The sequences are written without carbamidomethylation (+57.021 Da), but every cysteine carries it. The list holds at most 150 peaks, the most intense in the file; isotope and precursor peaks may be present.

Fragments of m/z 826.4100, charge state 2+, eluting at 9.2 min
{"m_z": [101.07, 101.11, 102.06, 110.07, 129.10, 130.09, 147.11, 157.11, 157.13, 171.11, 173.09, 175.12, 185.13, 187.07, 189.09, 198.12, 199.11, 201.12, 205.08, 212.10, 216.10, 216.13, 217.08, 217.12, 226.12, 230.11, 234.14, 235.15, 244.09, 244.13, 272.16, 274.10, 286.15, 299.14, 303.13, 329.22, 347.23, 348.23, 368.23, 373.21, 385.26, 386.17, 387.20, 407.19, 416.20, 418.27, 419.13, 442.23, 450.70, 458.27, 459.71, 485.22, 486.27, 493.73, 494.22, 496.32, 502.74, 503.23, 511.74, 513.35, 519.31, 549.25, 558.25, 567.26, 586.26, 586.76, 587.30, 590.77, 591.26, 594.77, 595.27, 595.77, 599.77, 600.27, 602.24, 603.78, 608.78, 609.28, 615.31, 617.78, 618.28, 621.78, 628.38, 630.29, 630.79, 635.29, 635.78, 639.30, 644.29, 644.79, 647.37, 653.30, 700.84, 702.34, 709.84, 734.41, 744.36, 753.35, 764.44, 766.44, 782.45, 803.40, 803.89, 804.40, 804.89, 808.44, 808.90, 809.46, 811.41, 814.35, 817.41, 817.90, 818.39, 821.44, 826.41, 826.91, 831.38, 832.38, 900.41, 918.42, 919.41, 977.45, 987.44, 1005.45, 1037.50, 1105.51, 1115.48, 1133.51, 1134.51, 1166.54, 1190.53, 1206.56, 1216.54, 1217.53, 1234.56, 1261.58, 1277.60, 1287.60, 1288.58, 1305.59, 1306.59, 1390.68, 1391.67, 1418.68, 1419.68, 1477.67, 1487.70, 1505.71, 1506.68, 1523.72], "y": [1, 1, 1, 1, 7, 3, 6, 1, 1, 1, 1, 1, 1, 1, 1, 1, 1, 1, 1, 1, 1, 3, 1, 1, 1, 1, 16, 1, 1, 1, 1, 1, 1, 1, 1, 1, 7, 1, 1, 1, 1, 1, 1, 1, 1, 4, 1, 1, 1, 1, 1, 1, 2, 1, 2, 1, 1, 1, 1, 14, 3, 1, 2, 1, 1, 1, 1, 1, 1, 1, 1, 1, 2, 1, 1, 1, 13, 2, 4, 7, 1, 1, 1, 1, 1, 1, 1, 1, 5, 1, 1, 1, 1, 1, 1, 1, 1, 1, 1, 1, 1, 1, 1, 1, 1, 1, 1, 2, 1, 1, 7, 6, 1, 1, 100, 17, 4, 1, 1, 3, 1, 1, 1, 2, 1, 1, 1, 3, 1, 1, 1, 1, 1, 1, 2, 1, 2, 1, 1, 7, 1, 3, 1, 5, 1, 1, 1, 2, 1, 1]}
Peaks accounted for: 147.11 [y1 +K]; 234.14 [y2 +S]; 347.23 [y3 +L]; 418.27 [y4 +A]; 519.31 [y5 +T]; 647.37 [y6 +Q]; 734.41 [y7 +S]; 821.44 [y8 +S]; 1037.50 [y10 +SE]; 1166.54 [y11 +E]; 286.15 [b2 +RE]; 387.20 [b3 +T]; 486.27 [b4 +V]; 615.31 [b5 +E]; 702.34 [b6 +S]; 831.38 [b7 +E]; 416.20 [b7++]; 918.42 [b8 +S]; 459.71 [b8++]; 1005.45 [b9 +S]; 503.23 [b9++]; 1133.51 [b10 +Q]; 567.26 [b10++]; 1234.56 [b11 +T]; 617.78 [b11++]; 1305.59 [b12 +A]; 653.30 [b12++]; 1418.68 [b13 +L]; 709.84 [b13++]; 1505.71 [b14 +S]; 753.35 [b14++]; 129.10 [y1-H2O]; 130.09 [y1-NH3]; 216.13 [y2-H2O]; 217.12 [y2-NH3]; 329.22 [y3-H2O]; 814.35 [b7-NH3]; 407.19 [b7-H2O++]; 900.41 [b8-H2O]; 450.70 [b8-H2O++]; 987.44 [b9-H2O]; 494.22 [b9-H2O++]; 558.25 [b10-H2O++]; 1216.54 [b11-H2O]; 1217.53 [b11-NH3]; 608.78 [b11-H2O++]; 644.29 [b12-H2O++]; 700.84 [b13-H2O++]; 1487.70 [b14-H2O]; 744.36 [b14-H2O++]; 458.27 [a4]; 1105.51 [a10]; 1206.56 [a11]; 1277.60 [a12]; 1390.68 [a13]; 817.41 [p-H2O++]; 826.41 [p++]; 157.13 [int(AL-CO)]; 173.09 [int(TA)]; 185.13 [int(AL)]; 189.09 [int(ES-CO)]; 201.12 [int(TV)]; 212.10 [int(QT-H2O)]; 216.10 [int(SQ)]; 217.08 [int(ES)]; 230.11 [int(QT)]; 272.16 [int(ALS)]; 303.13 [int(SSQ)]; 373.21 [int(TALS)]; 101.07 [immonium Q]; 101.11 [immonium K]; 102.06 [immonium E]; 235.15 [y2 13C]; 348.23 [y3 13C]; 609.28 [b11-H2O++ 13C]; 618.28 [b11++ 13C]; 644.79 [b12-H2O++ 13C]; 832.38 [b7 13C]; 1134.51 [b10 13C]; 1306.59 [b12 13C]; 1419.68 [b13 13C]
Possible sequences:
1) RETVESESSQTALSK, probability 99%
Mods: none; Formula: C66H114N20O29; Monoisotopic mass: 1650.8061 Da; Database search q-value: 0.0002; Protein match: Elongation factor 2 (EFT1, P32324); Protein positions: 564-578; Species: Saccharomyces cerevisiae; Neutral mass: 1650.805 Da; Peptide ends: one end was not made by the enzyme; Residues the ladder does not order: R1-E2

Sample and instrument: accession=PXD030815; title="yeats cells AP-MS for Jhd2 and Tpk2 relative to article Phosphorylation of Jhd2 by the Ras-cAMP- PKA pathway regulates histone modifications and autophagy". The sample under study is from Saccharomyces cerevisiae. The sample: material: affinity-purified protein complexes from cell lysate; medium: YPD rich medium; time: grown to OD600 1.0; extract: anti-FLAG or IgG bead affinity purification, on-bead trypsin digest. Enzymatic digestion was performed using trypsin. MS/MS on Q Exactive HF, fragmentation by HCD.